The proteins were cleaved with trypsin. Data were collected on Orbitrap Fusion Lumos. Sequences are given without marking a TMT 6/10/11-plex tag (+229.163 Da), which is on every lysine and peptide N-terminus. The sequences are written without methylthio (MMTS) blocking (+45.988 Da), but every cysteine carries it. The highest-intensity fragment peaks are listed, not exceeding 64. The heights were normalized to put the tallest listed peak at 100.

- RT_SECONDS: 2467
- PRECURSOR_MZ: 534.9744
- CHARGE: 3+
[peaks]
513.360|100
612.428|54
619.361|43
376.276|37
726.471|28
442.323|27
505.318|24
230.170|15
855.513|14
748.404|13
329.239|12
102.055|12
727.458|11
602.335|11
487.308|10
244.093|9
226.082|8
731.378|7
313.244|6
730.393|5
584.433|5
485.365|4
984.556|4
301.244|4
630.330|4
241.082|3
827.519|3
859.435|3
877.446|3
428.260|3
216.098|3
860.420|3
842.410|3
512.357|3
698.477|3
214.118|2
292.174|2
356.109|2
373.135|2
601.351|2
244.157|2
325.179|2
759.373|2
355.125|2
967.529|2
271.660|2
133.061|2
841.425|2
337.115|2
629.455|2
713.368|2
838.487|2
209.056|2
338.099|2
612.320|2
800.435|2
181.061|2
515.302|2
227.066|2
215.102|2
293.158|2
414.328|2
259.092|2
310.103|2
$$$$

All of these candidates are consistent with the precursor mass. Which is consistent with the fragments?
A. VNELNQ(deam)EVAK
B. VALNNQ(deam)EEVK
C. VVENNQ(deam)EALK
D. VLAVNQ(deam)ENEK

Answer: D

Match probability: 98%
Labelled peaks: 376.276 = y1 +K, 505.318 = y2 +E, 619.361 = y3 +N, 748.404 = y4 +E, 877.446 = y5 +Q(deam), 329.239 = b1 +V, 442.323 = b2 +L, 513.360 = b3 +A, 612.428 = b4 +V, 726.471 = b5 +N, 855.513 = b6 +Q(deam), 984.556 = b7 +E, 487.308 = y2-H2O, 244.157 = y2-H2O++, 601.351 = y3-H2O, 602.335 = y3-NH3, 730.393 = y4-H2O, 731.378 = y4-NH3, 859.435 = y5-H2O, 860.420 = y5-NH3, 838.487 = b6-NH3, 967.529 = b7-NH3, 301.244 = a1, 414.328 = a2, 485.365 = a3, 584.433 = a4, 698.477 = a5, 827.519 = a6, 214.118 = VN internal, 216.098 = NQ(deam)-CO internal, 241.082 = Q(deam)E-H2O internal, 244.093 = NQ(deam) internal, 259.092 = Q(deam)E internal, 355.125 = NQ(deam)E-H2O internal, 373.135 = NQ(deam)E internal, 102.055 = Imm-E, 230.170 = tag ion